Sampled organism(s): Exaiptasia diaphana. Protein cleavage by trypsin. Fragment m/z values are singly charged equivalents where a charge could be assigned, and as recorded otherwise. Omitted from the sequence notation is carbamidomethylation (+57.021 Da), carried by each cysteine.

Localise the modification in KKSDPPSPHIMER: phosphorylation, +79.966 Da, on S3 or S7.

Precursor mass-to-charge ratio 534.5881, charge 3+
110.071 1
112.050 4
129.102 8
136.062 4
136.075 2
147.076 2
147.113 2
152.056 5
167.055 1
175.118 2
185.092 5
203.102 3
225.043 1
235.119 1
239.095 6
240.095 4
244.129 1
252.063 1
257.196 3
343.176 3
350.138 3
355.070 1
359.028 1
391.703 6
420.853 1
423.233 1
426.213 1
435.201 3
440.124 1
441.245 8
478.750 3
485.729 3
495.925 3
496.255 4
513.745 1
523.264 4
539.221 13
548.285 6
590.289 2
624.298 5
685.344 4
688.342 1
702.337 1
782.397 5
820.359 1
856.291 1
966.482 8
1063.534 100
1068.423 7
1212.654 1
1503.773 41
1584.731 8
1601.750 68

The modification must be on S3, not on S7, to fit b4+ at 539.221, y8+ at 966.482 and y9+ at 1063.534. The modified residue is S3: KKS[+79.9663]DPPSPHIMER.

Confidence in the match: 98%
Assigned peaks: imm H (110.071), b2++ (129.102), y1+ (175.118), internal-PS (185.092), internal-PH (235.119), b2+ (257.196), y5++ (343.176), y6++ (391.703), y7-H2O++ (426.213), y3+ (435.201), b4-H3PO4+ (441.245), b9-H3PO4++ (478.750), y9-H2O++ (523.264), b4+ (539.221), y4+ (548.285), y11-H3PO4++ (624.298), y5+ (685.344), y12-H3PO4++ (688.342), y6+ (782.397), b7+ (820.359), y8+ (966.482), y9+ (1063.534), parent+ (1601.750)